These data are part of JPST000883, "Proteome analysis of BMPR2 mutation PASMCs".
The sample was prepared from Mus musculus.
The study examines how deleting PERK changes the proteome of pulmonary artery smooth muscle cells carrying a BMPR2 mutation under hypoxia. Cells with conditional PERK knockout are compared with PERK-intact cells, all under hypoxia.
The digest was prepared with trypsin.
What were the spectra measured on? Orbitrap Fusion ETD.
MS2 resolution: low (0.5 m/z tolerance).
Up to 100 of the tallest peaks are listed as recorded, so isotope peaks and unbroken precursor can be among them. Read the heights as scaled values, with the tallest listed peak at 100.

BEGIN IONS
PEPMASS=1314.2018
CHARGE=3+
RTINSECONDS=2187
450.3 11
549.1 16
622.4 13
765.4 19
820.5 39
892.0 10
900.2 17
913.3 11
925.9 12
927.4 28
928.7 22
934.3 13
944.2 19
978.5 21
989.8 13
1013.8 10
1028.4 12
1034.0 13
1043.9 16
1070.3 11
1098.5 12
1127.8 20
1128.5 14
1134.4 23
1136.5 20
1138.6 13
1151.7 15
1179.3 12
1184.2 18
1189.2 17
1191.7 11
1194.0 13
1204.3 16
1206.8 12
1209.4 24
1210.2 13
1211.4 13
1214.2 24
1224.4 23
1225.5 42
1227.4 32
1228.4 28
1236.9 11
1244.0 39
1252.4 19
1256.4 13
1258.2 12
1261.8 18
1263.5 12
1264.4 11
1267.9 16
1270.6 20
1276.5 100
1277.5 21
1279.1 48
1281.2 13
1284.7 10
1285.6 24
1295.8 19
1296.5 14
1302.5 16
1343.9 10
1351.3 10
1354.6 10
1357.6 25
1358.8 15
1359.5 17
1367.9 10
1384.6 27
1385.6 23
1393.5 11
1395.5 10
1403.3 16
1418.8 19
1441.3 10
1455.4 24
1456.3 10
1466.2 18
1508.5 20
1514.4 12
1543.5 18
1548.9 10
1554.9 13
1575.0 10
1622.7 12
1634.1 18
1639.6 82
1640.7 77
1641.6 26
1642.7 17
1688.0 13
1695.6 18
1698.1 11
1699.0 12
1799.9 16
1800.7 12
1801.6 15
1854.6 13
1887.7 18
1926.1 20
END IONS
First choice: EYVC(cam)PGPHSEAPAC(cam)NANSLSC(cam)PSAC(cam)SC(cam)SNNIVDC(cam)R, 90%
Modifications: carbamidomethylation on C4, carbamidomethylation on C14, carbamidomethylation on C21, carbamidomethylation on C25, carbamidomethylation on C27 and carbamidomethylation on C34
Monoisotopic mass: 3939.5797 Da
Intensity explained: 33%
Bond coverage: 11 of 34
Protein: Slit homolog 3 protein (Slit3, Q9WVB4)
Taxon: Mus musculus
Stretches of unproven order: E1-C4, P5-A11, P12-A13, C14-N15, A16-N17, S18-C21, P22-S23, S26-I31, D33-R35
Identified fragments:
450.3 y3
549.1 y4
1224.4 y10
1384.6 y11
1455.4 y12
1639.6 y14
820.5 y14++
1043.9 y18++
1136.5 y20++
1357.6 y24++
1695.6 y31++
1227.4 b11
1395.5 b13
1854.6 b17
1151.7 b21++
1244.0 b23++
1279.1 b24++
1209.4 b11-H2O
1393.5 y25++ or b26-H2O++
1228.4 b11 isotope
1385.6 y11 isotope
1456.3 y12 isotope
1640.7 y14 isotope